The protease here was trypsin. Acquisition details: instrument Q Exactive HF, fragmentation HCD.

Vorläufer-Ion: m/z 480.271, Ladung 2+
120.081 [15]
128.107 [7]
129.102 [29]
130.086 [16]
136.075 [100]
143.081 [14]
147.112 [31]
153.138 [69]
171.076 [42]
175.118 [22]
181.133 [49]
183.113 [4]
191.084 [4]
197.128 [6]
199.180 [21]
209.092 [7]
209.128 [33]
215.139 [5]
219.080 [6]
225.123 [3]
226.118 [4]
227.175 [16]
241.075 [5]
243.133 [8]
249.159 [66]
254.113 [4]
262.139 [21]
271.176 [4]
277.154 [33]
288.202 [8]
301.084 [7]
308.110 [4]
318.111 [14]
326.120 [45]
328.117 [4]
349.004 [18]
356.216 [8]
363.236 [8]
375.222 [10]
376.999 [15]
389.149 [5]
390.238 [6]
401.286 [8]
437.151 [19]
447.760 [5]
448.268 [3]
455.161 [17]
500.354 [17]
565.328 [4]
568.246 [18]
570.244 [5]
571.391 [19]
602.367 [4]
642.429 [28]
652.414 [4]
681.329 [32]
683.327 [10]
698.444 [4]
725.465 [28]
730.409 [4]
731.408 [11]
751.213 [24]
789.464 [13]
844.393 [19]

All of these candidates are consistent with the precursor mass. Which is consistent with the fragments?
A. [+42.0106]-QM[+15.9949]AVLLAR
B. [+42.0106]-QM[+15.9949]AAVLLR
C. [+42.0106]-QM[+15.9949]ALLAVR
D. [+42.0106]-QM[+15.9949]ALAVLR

B, i.e. [+42.0106]-QM[+15.9949]AAVLLR. How many b and y ions does each candidate match? 7 for A, 10 for B, 7 for C and 8 for D.

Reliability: probable
Peak identities:
| m/z | ion |
|---|---|
| 143.081 | a1 |
| 171.076 | b1 |
| 175.118 | y1 |
| 254.113 | b2-CH4SO |
| 271.176 | y2-NH3 |
| 288.202 | y2 |
| 301.084 | b2-NH3 |
| 318.111 | b2 |
| 389.149 | b3 |
| 401.286 | y3 |
| 448.268 | prec-CH4SO(2+) |
| 500.354 | y4 |
| 571.391 | y5 |
| 642.429 | y6 |
| 725.465 | y7-CH4SO |
| 789.464 | y7 |